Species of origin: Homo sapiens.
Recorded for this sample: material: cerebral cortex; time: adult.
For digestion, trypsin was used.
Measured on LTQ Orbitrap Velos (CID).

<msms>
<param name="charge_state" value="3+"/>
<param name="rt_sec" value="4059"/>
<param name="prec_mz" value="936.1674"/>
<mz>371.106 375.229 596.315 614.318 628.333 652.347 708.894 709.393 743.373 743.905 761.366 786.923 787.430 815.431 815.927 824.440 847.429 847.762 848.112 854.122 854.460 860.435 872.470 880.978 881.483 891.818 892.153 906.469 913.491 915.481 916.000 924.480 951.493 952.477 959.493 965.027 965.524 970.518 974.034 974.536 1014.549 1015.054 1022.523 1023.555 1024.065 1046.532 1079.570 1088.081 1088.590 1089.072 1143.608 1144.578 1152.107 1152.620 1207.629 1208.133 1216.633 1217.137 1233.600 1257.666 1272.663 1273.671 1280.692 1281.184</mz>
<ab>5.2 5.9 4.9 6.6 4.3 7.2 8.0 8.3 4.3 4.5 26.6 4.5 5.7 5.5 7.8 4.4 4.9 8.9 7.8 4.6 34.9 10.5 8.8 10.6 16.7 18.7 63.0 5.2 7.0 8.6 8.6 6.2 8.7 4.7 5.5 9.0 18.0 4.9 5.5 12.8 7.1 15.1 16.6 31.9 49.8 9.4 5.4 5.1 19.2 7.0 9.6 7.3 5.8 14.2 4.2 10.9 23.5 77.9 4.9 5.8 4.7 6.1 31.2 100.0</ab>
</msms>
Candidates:
1) AVDHINSTIAPALISSGLSVVEQEKLD 99%
Modifications: none | Formula: C122H204N32O43 | Precursor error: +1.6 ppm | Explained intensity: 51% | Backbone bonds with an ion: 14 of 26 | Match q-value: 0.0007 | Species: Homo sapiens | Termini: one end was not made by the enzyme | Stretches of unproven order: A1-I9, P11-L13, L26-D27
Fragment assignments:
- 375.229: y3
- 614.318: y5-H2O
- 652.347: b13(2+)
- 708.894: b14(2+)
- 709.393: b14(2+) M+1
- 743.905: b15-NH3(2+)
- 761.366: y6
- 786.923: b16-H2O(2+)
- 787.430: b16-NH3(2+)
- 815.431: b17-H2O(2+)
- 815.927: b17-NH3(2+)
- 824.440: b17(2+)
- 860.435: y7
- 872.470: b18-NH3(2+)
- 880.978: b18(2+)
- 881.483: b18(2+) M+1
- 915.481: b19-H2O(2+)
- 916.000: b19-NH3(2+)
- 924.480: b19(2+)
- 951.493: b9
- 959.493: y8
- 965.027: b20-H2O(2+)
- 965.524: b20-NH3(2+)
- 974.034: b20(2+)
- 974.536: b20(2+) M+1
- 1014.549: b21-H2O(2+)
- 1015.054: b21-NH3(2+)
- 1022.523: b10
- 1023.555: b21(2+)
- 1024.065: b21(2+) M+1
- 1046.532: y9
- 1079.570: b22-NH3(2+)
- 1088.081: b22(2+)
- 1143.608: b23-NH3(2+)
- 1152.107: b23(2+)
- 1207.629: b24-H2O(2+)
- 1208.133: b24-NH3(2+)
- 1216.633: y11
- 1280.692: b25(2+)